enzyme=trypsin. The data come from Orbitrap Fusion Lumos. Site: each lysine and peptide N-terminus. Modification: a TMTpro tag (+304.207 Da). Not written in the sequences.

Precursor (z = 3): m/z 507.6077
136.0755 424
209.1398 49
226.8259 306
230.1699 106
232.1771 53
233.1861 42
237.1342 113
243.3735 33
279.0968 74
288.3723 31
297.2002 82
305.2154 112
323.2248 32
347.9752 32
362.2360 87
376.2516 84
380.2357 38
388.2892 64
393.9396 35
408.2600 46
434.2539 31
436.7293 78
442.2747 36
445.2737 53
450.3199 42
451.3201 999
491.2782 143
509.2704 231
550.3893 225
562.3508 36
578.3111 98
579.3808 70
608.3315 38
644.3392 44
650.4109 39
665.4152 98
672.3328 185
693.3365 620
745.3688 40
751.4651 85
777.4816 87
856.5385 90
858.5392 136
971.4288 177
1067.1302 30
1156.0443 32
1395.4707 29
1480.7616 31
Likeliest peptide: ADSDYDVK
Confidence: 0.99
PTMs: only the fixed ones
Molecular formula: C54[13C]14H107N11[15N]4O23
Error: -0.2 ppm
Matched intensity: 54%
Cleavages seen: 7 of 7
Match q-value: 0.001
Neutral mass: 1519.801 Da
Order not shown by the fragments: none
Peak assignments:
y(1)	451.3201
y(2)	550.3893
y(3)	665.4152
b(1)	376.2516
b(2)	491.2782
b(3)	578.3111
b(4)	693.3365
b(6)	971.4288
internal DY	279.0968
immonium Y	136.0755
cleaved tag	305.2154